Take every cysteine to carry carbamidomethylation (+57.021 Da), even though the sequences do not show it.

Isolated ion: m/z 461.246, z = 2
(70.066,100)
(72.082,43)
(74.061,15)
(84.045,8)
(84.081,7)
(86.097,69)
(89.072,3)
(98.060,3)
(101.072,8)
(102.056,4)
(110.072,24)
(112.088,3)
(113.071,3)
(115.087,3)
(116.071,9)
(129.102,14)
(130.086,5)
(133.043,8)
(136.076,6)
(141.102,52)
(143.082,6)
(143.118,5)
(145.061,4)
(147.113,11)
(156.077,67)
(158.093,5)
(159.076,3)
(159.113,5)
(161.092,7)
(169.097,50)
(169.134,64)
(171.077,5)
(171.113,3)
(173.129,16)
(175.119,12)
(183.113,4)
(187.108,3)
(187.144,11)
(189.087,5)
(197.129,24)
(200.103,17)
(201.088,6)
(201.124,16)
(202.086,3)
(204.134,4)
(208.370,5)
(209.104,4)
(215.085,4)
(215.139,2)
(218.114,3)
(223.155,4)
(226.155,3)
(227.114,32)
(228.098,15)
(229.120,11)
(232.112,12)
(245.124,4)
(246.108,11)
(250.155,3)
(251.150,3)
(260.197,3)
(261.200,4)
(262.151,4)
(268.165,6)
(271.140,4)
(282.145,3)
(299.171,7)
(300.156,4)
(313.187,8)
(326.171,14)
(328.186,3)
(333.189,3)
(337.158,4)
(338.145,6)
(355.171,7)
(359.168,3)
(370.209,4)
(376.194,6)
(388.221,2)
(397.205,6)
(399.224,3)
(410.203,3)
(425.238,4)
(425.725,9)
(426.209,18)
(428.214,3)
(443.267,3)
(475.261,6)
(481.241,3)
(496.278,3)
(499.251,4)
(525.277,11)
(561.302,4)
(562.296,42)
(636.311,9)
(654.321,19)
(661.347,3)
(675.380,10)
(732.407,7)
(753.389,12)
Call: APVEVAQAH - 99%
Modifications: none
Calculated mass: 920.4716 Da
Explained intensity: 61%
Backbone bonds with an ion: 8 of 8
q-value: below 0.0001
Source protein: Pyridoxal phosphate homeostasis protein (PLPBP, A0ABI7ZY91)
Residues: 332-340
Neutral mass: 920.477 Da
Fragment annotation: immonium P (70.07); immonium V (72.08); immonium E-H2O (84.05); immonium Q (101.07); immonium E (102.06); immonium H (110.07); a2 (141.10); internal-VA-CO (143.12); y1 (156.08); b2 (169.10); internal-PV-CO (169.13); internal-VA (171.11); internal-PV (197.13); internal-AQ (200.10); internal-VE-CO (201.12); y2-H2O (209.10); y2 (227.11); internal-VE (229.12); b3-H2O (250.16); b3 (268.17); internal-AQA (271.14); internal-EVA-H2O (282.15); internal-VAQ (299.17); internal-EVA (300.16); internal-PVE (326.17); internal-VEV (328.19); y3-NH3 (338.15); y3 (355.17); internal-VAQA (370.21); b4 (397.21); internal-VEVA (399.22); internal-PVEV (425.24); y8 2+ (425.73); y4 (426.21); internal-EVAQ (428.21); b5 (496.28); y5 (525.28); y6-H2O (636.31); y6 (654.32); y7 (753.39)
Probable co-eluting peptide: SGTISVNSR, 2+, precursor 460.75. Ions: b2 (145.06); y1 (175.12); b3 (246.11); y2 (262.15); y3 (376.19); y4 (475.26); y5 (562.30); y6 (675.38)

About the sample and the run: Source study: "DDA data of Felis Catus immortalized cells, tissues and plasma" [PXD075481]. Sampled organism(s): Felis catus. Sample details: material: brain tissue; health: healthy. The digestion used trypsin. Fragment spectra were generated by HCD and measured on Q Exactive HF.